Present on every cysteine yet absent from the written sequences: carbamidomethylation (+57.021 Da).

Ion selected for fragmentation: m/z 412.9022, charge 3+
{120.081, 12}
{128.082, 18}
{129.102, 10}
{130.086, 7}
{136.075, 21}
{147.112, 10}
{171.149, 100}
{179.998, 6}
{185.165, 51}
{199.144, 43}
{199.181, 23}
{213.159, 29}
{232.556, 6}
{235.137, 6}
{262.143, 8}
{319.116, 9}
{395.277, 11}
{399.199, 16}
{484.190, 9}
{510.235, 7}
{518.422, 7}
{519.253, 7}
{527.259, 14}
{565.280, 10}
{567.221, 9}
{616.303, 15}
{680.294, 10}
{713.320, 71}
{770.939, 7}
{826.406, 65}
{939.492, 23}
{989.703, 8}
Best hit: VVVLLGEQHDK
How sure: firm
Calculated mass: 1235.6874 Da
Precursor mass error: -2.1 ppm
Intensity explained: 70%
Bonds covered: 8 of 10
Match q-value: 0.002
Observed mass: 1235.685 Da
Interpreted peaks:
- y1, 147.112
- y2, 262.143
- y3, 399.199
- y4, 527.259
- y6, 713.320
- y7, 826.406
- y8, 939.492
- b2, 199.144
- y1-H2O, 129.102
- y1-NH3, 130.086
- y4-NH3, 510.235
- a2, 171.149
- internal VL-CO, 185.165
- internal VL, 213.159

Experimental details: enzyme=trypsin. Acquisition details: instrument Q Exactive HF, fragmentation HCD.